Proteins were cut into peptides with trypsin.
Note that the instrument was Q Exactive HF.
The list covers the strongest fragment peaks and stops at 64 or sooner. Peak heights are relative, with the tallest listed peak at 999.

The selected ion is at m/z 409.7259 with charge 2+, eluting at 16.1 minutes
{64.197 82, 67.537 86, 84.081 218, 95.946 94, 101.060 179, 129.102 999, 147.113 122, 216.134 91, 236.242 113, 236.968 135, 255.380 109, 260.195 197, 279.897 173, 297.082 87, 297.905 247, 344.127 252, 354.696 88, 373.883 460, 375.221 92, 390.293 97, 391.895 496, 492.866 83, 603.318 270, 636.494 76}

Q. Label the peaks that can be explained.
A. 147.113 (y1 +K); 260.195 (y2 +I); 375.221 (y3 +D); 603.318 (y5 +PM); 216.134 (b2 +SK); 129.102 (y1-H2O); 84.081 (imm(K-NH3))

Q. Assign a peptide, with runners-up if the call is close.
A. SKPMDIK, probability 98%